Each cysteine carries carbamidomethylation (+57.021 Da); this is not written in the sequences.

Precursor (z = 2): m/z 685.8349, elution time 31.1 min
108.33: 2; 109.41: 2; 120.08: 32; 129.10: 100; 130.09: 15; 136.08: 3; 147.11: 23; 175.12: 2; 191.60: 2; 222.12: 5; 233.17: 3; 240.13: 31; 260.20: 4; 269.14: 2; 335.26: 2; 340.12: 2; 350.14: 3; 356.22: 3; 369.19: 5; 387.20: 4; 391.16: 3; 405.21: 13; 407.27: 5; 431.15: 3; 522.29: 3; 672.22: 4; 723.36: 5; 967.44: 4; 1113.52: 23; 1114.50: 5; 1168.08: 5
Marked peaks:
120.08,immonium F
129.10,y1-H2O
130.09,y1-NH3
147.11,y1
240.13,b2-H2O
260.20,y2
350.14,int SDF
387.20,b3-H2O
405.21,b3
407.27,y3
431.15,int NNSD
522.29,y4
723.36,y6
1113.52,y9
Peptide call: EKFENNSDFIK
ID confidence: near certain
Chemical formula: C61H91N15O21
Monoisotopic mass: 1369.6514 Da
Matched intensity: 82%
Neutral mass: 1369.655 Da
Stretches of unproven order: E1-K2, E4-N5, N6-S7

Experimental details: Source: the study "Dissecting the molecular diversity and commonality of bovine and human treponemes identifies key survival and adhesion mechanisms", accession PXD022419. Sample conditions: organism: Treponema pedis; material: cell pellet. The protease here was trypsin. Run on Q Exactive.